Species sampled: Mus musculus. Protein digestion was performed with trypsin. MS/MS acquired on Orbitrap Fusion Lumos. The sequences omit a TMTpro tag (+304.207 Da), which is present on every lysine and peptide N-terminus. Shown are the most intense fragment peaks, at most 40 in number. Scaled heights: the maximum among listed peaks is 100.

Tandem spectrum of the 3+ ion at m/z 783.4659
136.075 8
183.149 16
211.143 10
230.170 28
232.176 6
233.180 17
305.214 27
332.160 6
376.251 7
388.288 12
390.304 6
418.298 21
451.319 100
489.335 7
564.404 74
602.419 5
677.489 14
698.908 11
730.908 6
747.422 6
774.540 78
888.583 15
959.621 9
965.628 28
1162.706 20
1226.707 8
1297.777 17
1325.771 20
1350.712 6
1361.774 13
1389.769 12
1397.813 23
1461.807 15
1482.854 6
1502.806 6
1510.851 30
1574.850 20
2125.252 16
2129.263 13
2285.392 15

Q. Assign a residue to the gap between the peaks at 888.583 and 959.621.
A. That is a gap of 71.038, so it matches alanine (A) (residue mass 71.037).

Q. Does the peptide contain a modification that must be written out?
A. Yes, the following: oxidation on M4.

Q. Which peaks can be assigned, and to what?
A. y1 (451.319), y2 (564.404), y3 (677.489), y4 (774.540), y5 (888.583), y6 (959.621), b1 (418.298), b3 (965.628), b5 (1226.707), b6 (1389.769), b7^2 (730.908), b8 (1574.850), b5-CH4SO (1162.706), b6-CH4SO (1325.771), b8-CH4SO (1510.851), a1 (390.304), a6 (1361.774), int. PI-CO (183.149), int. PI (211.143), Y immonium (136.075), intact tag (305.214)

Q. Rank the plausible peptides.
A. LKDM(ox)NYANPIIK [99%]

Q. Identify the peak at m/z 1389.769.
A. m/z 1389.769, ion b6, the first 6 residues (LKDMNY), charge 1+.

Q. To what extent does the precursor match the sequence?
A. theoretical_mz=783.4658; error=+0.1 ppm.